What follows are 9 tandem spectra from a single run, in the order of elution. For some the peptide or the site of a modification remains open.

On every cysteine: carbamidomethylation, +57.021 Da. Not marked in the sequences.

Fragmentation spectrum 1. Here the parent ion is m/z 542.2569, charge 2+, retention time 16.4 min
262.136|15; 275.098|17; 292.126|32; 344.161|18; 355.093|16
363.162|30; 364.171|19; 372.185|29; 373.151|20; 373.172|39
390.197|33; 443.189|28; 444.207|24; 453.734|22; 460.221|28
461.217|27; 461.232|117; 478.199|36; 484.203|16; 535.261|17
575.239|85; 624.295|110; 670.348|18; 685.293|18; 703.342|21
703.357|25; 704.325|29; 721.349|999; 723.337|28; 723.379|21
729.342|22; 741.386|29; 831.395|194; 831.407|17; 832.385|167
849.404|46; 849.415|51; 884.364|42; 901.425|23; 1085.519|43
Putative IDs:
* FSQVDGSSTR (prob. 60%)
Precursor neutral mass: 1082.499 Da
Assigned peaks: 363.162 -> b3, 703.342 -> y7-18, 704.325 -> y7-17, 721.349 -> y7, 831.395 -> y8-18, 832.385 -> y8-17, 849.404 -> y8

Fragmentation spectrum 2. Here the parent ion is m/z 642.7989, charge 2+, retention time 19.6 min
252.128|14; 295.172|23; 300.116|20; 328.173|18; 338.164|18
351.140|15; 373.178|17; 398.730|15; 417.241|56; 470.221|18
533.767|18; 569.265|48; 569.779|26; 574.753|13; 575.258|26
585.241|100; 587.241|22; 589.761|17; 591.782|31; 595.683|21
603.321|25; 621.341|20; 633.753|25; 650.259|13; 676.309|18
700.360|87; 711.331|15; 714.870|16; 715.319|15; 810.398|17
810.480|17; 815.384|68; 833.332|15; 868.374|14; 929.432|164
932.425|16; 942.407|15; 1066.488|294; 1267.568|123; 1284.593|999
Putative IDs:
* FAHNDPADLER (prob. 99%)
Chemical formula: C55H81N17O19
Precursor mass error: -4.8 ppm
Organism: Caulobacter vibrioides
Precursor neutral mass: 1283.583 Da
Assigned peaks: 328.173 -> a3, 338.164 -> b3-18, 417.241 -> y3, 470.221 -> b4, 569.265 -> y10^2, 585.241 -> b5, 603.321 -> y5, 700.360 -> y6, 815.384 -> y7, 868.374 -> b8, 929.432 -> y8, 1066.488 -> y9, 1284.593 -> p

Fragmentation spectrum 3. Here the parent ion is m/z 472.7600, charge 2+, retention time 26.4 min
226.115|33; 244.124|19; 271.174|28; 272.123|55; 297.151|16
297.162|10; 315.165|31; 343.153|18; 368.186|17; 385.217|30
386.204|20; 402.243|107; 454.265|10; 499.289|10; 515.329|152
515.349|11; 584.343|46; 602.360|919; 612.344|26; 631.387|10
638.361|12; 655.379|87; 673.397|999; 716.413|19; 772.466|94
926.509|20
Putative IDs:
* GDVASLNLR (prob. 99%)
Chemical formula: C39H69N13O14
Precursor mass error: -3.4 ppm
Organism: Caulobacter vibrioides
Precursor neutral mass: 943.505 Da
Assigned peaks: 271.174 -> y2-17, 272.123 -> b3, 315.165 -> int(SLN), 385.217 -> y3-17, 386.204 -> int(ASLN), 402.243 -> y3, 515.329 -> y4, 584.343 -> y5-18, 602.360 -> y5, 655.379 -> y6-18, 673.397 -> y6, 772.466 -> y7

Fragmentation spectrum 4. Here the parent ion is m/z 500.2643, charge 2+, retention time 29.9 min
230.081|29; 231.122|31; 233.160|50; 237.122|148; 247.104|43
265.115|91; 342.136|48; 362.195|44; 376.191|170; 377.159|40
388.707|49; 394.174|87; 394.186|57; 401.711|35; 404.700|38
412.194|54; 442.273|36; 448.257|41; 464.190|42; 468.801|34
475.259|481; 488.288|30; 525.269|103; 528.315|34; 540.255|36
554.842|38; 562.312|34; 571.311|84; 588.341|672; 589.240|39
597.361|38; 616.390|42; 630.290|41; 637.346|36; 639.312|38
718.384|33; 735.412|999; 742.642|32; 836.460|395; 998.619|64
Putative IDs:
* YTFLVSNR (prob. 99%)
Chemical formula: C46H70N12O13
Precursor mass error: -4.5 ppm
Organism: Caulobacter vibrioides
Precursor neutral mass: 998.514 Da
Assigned peaks: 237.122 -> a2, 247.104 -> b2-18, 265.115 -> b2, 376.191 -> y3, 394.174 -> b3-18, 475.259 -> y4, 525.269 -> b4, 571.311 -> y5-17, 588.341 -> y5, 718.384 -> y6-17, 735.412 -> y6, 836.460 -> y7

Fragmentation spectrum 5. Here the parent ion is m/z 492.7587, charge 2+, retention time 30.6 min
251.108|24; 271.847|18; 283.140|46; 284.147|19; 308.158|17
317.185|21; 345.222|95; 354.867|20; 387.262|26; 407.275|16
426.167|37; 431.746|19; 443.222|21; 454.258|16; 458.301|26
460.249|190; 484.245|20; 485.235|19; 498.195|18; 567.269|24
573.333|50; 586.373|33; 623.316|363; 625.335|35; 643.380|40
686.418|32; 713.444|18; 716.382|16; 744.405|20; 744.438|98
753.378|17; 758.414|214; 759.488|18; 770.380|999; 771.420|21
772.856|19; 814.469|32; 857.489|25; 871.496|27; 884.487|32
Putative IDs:
* TIFYDVAR (prob. 99%)
Chemical formula: C46H69N11O13
Precursor mass error: -4.9 ppm
Organism: Caulobacter vibrioides
Precursor neutral mass: 983.503 Da
Assigned peaks: 345.222 -> y3, 426.167 -> int(FYD), 443.222 -> y4-17, 460.249 -> y4, 484.245 -> p-17^2, 623.316 -> y5, 770.380 -> y6

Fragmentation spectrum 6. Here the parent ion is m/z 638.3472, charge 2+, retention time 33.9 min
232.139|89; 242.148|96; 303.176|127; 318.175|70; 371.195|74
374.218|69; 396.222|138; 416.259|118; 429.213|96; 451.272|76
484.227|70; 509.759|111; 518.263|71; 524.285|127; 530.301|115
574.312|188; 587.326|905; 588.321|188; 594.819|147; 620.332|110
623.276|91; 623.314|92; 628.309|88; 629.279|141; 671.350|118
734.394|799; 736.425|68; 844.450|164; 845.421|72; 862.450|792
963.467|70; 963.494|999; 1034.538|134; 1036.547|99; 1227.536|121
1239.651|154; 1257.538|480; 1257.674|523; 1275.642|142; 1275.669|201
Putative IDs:
* AGLATQFGNLAGR (prob. 90%)
Chemical formula: C55H90N18O17
Precursor mass error: +5.3 ppm
Organism: Caulobacter vibrioides
Precursor neutral mass: 1274.680 Da
Assigned peaks: 232.139 -> y2, 242.148 -> b3, 303.176 -> y3, 396.222 -> b5-18, 416.259 -> y4, 524.285 -> b6-18, 530.301 -> y5, 574.312 -> y11^2, 587.326 -> y6, 671.350 -> b7-18, 734.394 -> y7, 845.421 -> y8-17, 862.450 -> y8, 963.494 -> y9, 1034.538 -> y10, 1275.669 -> p

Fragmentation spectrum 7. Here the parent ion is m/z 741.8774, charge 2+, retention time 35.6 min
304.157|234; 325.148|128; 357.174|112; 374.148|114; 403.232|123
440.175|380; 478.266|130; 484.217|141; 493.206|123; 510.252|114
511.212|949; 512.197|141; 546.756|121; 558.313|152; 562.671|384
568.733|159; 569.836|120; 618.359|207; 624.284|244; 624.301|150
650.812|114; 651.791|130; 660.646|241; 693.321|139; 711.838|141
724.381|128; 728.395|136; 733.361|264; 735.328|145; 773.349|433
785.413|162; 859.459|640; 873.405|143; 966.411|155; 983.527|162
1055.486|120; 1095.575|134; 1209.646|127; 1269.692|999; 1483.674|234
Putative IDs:
* (pyro)-QGGVDALNQTIVER (prob. 90%)
Chemical formula: C62H103N19O23
Precursor mass error: -4.8 ppm
Organism: Caulobacter vibrioides
Precursor neutral mass: 1481.740 Da
Assigned peaks: 304.157 -> y2, 325.148 -> b4, 403.232 -> y3, 440.175 -> b5, 478.266 -> y8-17^2, 493.206 -> b6-18, 511.212 -> b6, 624.301 -> b7, 728.395 -> y6-17, 733.361 -> p-17^2, 859.459 -> y7

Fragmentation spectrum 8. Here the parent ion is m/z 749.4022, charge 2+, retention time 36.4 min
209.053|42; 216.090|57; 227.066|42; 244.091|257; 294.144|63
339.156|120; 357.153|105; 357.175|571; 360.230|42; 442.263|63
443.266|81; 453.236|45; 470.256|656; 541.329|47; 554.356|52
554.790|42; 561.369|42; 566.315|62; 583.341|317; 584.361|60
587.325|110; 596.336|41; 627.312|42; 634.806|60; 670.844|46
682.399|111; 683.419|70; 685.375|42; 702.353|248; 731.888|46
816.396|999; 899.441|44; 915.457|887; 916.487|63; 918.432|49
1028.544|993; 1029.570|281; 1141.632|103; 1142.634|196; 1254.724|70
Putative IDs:
* DQLLIVNDNNLAR (prob. 99%)
Chemical formula: C63H108N20O22
Precursor mass error: -3.2 ppm
Organism: Caulobacter vibrioides
Precursor neutral mass: 1496.790 Da
Assigned peaks: 227.066 -> b2-17, 244.091 -> b2, 357.175 -> b3, 442.263 -> a4, 453.236 -> b4-17, 470.256 -> b4, 566.315 -> b5-17, 583.341 -> b5, 587.325 -> y5, 702.353 -> y6, 816.396 -> y7, 915.457 -> y8, 1028.544 -> y9, 1141.632 -> y10, 1254.724 -> y11

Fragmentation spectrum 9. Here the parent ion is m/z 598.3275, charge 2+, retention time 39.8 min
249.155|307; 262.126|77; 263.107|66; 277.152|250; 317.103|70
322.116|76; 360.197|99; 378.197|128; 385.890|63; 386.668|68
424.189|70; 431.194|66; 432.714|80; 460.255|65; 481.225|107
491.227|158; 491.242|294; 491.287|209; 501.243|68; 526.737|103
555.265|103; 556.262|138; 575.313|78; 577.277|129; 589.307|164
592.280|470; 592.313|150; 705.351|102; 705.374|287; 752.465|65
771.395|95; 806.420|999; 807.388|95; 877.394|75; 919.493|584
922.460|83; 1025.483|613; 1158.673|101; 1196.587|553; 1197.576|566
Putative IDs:
* YLITLTGVCR (prob. 99%)
Chemical formula: C53H90N14O15S
Precursor mass error: -2.2 ppm
Organism: Caulobacter vibrioides
Precursor neutral mass: 1194.640 Da
Assigned peaks: 249.155 -> a2, 277.152 -> b2, 460.255 -> y8^2, 491.242 -> y4, 491.287 -> b4, 592.280 -> y5, 705.374 -> y6, 806.420 -> y7, 919.493 -> y8

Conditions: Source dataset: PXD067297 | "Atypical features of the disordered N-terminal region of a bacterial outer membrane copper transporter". The sample was taken from Caulobacter vibrioides NA1000. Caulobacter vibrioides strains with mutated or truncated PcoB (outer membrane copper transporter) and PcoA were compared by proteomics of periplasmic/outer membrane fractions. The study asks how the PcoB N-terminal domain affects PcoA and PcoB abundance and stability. Conditions of this sample: strain: NA1000; medium: PYE. Digestion was done with trypsin. The experiment used timsTOF Pro as its mass spectrometer.